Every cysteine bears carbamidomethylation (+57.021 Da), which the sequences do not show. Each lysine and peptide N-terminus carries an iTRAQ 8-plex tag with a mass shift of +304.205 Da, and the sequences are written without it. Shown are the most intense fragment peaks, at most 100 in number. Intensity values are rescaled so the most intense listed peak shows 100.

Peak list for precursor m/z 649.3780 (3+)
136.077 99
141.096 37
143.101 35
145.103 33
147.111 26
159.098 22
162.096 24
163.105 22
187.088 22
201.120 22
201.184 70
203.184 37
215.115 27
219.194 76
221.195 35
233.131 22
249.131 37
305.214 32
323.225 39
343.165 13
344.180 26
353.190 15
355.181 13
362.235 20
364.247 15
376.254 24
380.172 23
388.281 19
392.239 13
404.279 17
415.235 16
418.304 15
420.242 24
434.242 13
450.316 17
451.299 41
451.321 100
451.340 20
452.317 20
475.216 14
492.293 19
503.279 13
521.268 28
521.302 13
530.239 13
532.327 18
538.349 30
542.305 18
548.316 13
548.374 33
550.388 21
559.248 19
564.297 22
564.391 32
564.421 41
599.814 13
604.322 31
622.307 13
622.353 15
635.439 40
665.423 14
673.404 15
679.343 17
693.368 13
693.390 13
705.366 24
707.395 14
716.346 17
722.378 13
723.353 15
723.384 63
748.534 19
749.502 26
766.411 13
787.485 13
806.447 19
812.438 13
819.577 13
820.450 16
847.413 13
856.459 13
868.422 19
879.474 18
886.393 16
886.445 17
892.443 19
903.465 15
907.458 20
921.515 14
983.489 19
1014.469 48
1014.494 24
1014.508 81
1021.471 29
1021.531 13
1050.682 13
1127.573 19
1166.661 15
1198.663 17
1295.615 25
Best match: SETTYQIALAIK, very high, 99%
PTMs: only the fixed ones
Mass error: -11.5 ppm
Cleavages seen: 8 of 11
Neutral mass: 1945.112 Da
Peak labels:
imm(Y) 136.077
tag ion 305.214
a(1) 364.247
b(1) 392.239
y(1) 451.321
b(2)-H2O 503.279
b(3)-H2O 604.322
y(3) 635.439
b(4)-H2O 705.366
b(4) 723.384
y(4) 748.534
y(5) 819.577
b(5)-H2O 868.422
b(5) 886.445
b(6) 1014.508
b(7) 1127.573

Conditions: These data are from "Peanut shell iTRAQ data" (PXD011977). The biological source of the sample is Arachis hypogaea. Sample details: run type: fraction series; material: shell; extract: high-pH reversed-phase peptide fraction; itraq channels: mixed treatment conditions. The sample was digested using trypsin. Instrument for these spectra: TripleTOF 5600.